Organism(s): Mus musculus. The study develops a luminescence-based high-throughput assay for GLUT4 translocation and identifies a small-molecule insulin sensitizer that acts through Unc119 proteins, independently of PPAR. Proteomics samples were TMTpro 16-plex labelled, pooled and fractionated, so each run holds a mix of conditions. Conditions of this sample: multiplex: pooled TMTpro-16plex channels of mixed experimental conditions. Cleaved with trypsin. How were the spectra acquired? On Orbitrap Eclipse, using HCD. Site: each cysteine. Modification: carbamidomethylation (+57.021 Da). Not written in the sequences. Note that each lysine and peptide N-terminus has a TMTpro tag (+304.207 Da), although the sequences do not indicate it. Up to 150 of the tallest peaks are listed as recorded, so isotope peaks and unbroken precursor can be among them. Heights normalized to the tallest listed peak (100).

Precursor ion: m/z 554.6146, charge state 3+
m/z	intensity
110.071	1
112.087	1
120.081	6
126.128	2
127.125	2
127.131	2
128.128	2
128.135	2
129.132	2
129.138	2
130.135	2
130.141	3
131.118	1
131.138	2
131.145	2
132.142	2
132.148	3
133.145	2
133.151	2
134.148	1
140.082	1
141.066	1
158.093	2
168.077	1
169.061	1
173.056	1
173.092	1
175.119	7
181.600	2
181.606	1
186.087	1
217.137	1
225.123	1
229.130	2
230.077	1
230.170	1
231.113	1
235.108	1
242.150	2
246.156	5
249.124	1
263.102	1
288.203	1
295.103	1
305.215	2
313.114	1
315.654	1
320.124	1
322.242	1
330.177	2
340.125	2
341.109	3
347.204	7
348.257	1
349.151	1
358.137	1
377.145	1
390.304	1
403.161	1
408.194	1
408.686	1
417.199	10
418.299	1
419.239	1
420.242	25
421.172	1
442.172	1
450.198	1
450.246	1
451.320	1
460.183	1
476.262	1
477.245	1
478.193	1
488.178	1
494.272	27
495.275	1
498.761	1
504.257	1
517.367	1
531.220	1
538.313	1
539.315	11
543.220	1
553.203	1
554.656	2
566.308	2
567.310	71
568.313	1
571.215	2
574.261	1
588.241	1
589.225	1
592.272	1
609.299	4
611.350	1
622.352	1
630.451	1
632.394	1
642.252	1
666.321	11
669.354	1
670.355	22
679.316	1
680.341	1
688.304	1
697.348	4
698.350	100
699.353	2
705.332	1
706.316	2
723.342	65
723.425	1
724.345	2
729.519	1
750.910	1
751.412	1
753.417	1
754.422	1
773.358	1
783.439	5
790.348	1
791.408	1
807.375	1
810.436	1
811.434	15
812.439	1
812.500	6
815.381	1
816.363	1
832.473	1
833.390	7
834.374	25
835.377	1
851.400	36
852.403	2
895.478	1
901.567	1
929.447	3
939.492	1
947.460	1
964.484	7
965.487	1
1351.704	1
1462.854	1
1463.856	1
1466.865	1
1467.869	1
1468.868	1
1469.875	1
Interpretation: DFMIQGGDFTAR
Est. probability: 0.99
Formula: C67[13C]7H113N17[15N]2O22S
Calculated monoisotopic mass: 1660.8204 Da
Cleavages seen: 11 of 11
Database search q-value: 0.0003
Protein match: Peptidyl-prolyl cis-trans isomerase C (Ppic, P30412)
Species: Mus musculus
Fragment matches: {"112.087": "imm R-NH3", "120.081": "imm F", "126.128": "tag reporter", "127.125": "tag reporter", "127.131": "tag reporter", "128.128": "tag reporter", "128.135": "tag reporter", "129.132": "tag reporter", "129.138": "tag reporter", "130.135": "tag reporter", "130.141": "tag reporter", "131.138": "tag reporter", "131.145": "tag reporter", "132.142": "tag reporter", "132.148": "tag reporter", "133.145": "tag reporter", "133.151": "tag reporter", "134.148": "tag reporter", "158.093": "y1-NH3", "173.056": "int. GD", "173.092": "int. TA", "175.119": "y1", "186.087": "int. QG", "229.130": "y2-NH3", "230.077": "int. GGD", "231.113": "int. FT-H2O", "235.108": "int. DF-CO", "242.150": "int. IQ", "246.156": "y2", "249.124": "int. FT", "263.102": "int. DF", "305.215": "tag ion", "320.124": "int. GDF", "330.177": "y3-NH3", "347.204": "y3", "358.137": "int. QGGD", "377.145": "int. GGDF", "417.199": "y8-H2O++", "420.242": "b1", "421.172": "int. GDFT", "476.262": "y4-H2O", "477.245": "y4-NH3", "494.272": "y4", "495.275": "y4 isotope", "539.315": "a2", "567.310": "b2", "568.313": "b2 isotope", "592.272": "y5-NH3", "609.299": "y5", "666.321": "y6", "670.355": "a3", "680.341": "b3-H2O", "698.350": "b3", "699.353": "b3 isotope", "705.332": "y7-H2O", "706.316": "y7-NH3", "723.342": "y7", "724.345": "y7 isotope", "783.439": "a4", "811.434": "b4", "812.439": "b4 isotope", "833.390": "y8-H2O", "834.374": "y8-NH3", "835.377": "y8-NH3 isotope", "851.400": "y8", "852.403": "y8 isotope", "939.492": "b5", "947.460": "y9-NH3", "964.484": "y9", "965.487": "y9 isotope"}